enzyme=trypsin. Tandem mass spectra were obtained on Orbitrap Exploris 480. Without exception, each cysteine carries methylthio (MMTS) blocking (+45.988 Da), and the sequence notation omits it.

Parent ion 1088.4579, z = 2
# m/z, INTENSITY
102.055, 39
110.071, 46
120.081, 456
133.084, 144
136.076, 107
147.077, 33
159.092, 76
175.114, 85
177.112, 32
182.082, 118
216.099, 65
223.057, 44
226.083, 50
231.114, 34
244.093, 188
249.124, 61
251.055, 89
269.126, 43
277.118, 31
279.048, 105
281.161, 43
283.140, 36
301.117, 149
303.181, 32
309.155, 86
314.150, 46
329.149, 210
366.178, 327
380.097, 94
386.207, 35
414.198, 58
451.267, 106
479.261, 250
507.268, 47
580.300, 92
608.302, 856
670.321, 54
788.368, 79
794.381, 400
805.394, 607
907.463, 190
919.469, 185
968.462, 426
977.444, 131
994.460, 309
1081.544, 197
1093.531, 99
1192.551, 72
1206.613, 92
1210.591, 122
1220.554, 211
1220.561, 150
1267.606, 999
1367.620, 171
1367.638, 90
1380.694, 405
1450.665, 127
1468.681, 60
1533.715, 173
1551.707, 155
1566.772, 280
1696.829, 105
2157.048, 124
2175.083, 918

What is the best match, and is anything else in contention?
NEGIDLTHNPEFTTCEFY (firm, 99%)

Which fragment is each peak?
102.055 -> imm. E | 110.071 -> imm. H | 120.081 -> imm. F | 136.076 -> imm. Y | 182.082 -> y1 | 216.099 -> a2 | 226.083 -> b2-H2O | 244.093 -> b2 | 301.117 -> b3 | 329.149 -> y2 | 380.097 -> TCE internal | 386.207 -> a4 | 414.198 -> b4 | 977.444 -> b9-NH3 | 994.460 -> b9 | 1220.554 -> b11 | 1367.620 -> b12 | 1450.665 -> b13-H2O | 1468.681 -> b13 | 1551.707 -> b14-H2O